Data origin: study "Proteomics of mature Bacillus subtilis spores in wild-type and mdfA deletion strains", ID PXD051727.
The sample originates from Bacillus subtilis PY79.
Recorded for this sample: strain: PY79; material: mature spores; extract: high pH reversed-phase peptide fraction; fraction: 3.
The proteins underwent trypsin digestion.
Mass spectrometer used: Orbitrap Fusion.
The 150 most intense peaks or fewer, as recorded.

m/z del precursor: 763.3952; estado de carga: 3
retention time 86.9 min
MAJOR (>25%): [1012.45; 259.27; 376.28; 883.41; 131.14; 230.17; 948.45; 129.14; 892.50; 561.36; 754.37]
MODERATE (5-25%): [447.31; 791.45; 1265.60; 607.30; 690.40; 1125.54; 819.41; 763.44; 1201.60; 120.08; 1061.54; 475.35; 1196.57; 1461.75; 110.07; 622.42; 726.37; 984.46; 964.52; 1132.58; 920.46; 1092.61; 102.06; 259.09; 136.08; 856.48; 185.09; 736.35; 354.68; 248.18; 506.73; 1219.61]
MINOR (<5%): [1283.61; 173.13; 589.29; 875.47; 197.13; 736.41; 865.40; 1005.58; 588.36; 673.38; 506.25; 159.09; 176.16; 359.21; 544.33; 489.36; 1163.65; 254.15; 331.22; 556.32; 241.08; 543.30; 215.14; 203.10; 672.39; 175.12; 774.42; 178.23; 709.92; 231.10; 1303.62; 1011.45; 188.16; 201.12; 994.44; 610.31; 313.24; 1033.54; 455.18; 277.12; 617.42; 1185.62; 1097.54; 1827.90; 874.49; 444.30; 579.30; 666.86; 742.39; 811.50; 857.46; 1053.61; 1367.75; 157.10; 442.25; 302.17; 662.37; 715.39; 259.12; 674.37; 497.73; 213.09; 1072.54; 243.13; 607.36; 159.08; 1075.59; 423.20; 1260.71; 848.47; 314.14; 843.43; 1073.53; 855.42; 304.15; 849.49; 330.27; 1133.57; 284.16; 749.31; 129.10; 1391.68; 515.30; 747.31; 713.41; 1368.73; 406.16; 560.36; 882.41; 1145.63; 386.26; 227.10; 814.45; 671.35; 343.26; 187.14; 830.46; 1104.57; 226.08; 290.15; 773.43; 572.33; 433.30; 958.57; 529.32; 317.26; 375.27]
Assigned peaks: 376.28 y1 +K[+229.1629], 447.31 y2 +A, 561.36 y3 +N, 690.40 y4 +E, 791.45 y5 +T, 892.50 y6 +T, 1005.58 y7 +I, 1092.61 y8 +S, 1163.65 y9 +A, 359.21 b1 +[+229.1629]-E, 506.25 b2 +M[+15.9949], 607.30 b3 +T, 754.37 b4 +F, 883.41 b5 +E, 1012.45 b6 +E, 1125.54 b7 +I, 1196.57 b8 +A, 1283.61 b9 +S, 544.33 y3-17, 672.39 y4-18, 673.38 y4-17, 773.43 y5-18, 774.42 y5-17, 874.49 y6-18, 875.47 y6-17, 1075.59 y8-17, 1145.63 y9-18, 442.25 b2-64, 543.30 b3-64, 589.29 b3-18, 736.35 b4-18, 819.41 b5-64, 865.40 b5-18, 948.45 b6-64, 994.44 b6-18, 1061.54 b7-64, 1132.58 b8-64, 1219.61 b9-64, 1265.60 b9-18, 331.22 a1, 579.30 a3, 726.37 a4, 855.42 a5, 984.46 a6, 1097.54 a7, 159.08 internal-AS, 173.13 internal-SI-28, 185.09 internal-TT-18, 187.14 internal-IT-28, 197.13 internal-IT-18, 201.12 internal-SI, 203.10 internal-TT, 213.09 internal-TE-18, 215.14 internal-IT, 231.10 internal-TE, 241.08 internal-EE-18, 243.13 internal-EI, 259.09 internal-EE, 277.12 internal-FE, 284.16 internal-SIT-18, 302.17 internal-SIT, 406.16 internal-FEE, 102.06 imm(E), 120.08 imm(F), 230.17 cleaved tag, 129.14 reporter ion, 131.14 reporter ion
Proposed peptide: [+229.1629]-EM[+15.9949]TFEEIASITTENAK[+229.1629], 99%
Modified residues: a TMT 6/10/11-plex tag on the N-terminus, oxidation on M2 and a TMT 6/10/11-plex tag on K16
Monoisotopic mass: 2287.1659 Da
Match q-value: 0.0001
Measured neutral mass: 2287.164 Da